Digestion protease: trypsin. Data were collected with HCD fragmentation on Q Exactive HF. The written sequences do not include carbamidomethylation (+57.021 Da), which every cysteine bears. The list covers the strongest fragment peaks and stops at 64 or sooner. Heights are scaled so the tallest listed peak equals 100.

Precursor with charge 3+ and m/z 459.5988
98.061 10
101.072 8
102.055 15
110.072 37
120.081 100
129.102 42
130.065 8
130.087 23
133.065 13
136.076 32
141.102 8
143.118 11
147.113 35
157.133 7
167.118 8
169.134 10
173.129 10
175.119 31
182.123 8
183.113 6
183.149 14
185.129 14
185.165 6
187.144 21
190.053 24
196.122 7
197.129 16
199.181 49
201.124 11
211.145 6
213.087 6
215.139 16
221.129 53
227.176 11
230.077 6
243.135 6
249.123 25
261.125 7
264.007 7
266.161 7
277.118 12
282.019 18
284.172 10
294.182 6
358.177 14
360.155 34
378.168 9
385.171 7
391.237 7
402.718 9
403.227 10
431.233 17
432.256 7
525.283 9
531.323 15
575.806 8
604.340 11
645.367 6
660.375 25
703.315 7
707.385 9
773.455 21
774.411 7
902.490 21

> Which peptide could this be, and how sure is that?
ILTFEIEVERK [0.99]

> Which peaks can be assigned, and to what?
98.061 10 n/a
101.072 8 n/a
102.055 15 E immonium
110.072 37 n/a
120.081 100 F immonium
129.102 42 y1-H2O
130.065 8 n/a
130.087 23 y1-NH3
133.065 13 n/a
136.076 32 n/a
141.102 8 n/a
143.118 11 n/a
147.113 35 y1
157.133 7 n/a
167.118 8 n/a
169.134 10 n/a
173.129 10 n/a
175.119 31 n/a
182.123 8 n/a
183.113 6 n/a
183.149 14 n/a
185.129 14 n/a
185.165 6 n/a
187.144 21 n/a
190.053 24 n/a
196.122 7 n/a
197.129 16 n/a
199.181 49 a2
201.124 11 n/a
211.145 6 n/a
213.087 6 n/a
215.139 16 n/a
221.129 53 n/a
227.176 11 b2
230.077 6 n/a
243.135 6 n/a
249.123 25 n/a
261.125 7 n/a
264.007 7 n/a
266.161 7 y4²⁺
277.118 12 n/a
282.019 18 n/a
284.172 10 n/a
294.182 6 n/a
358.177 14 n/a
360.155 34 int TFE-H2O
378.168 9 int TFE
385.171 7 n/a
391.237 7 n/a
402.718 9 n/a
403.227 10 n/a
431.233 17 n/a
432.256 7 y3
525.283 9 y8²⁺
531.323 15 y4
575.806 8 y9²⁺
604.340 11 b5
645.367 6 n/a
660.375 25 y5
703.315 7 n/a
707.385 9 n/a
773.455 21 y6
774.411 7 n/a
902.490 21 y7

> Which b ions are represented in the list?
b2 and b5.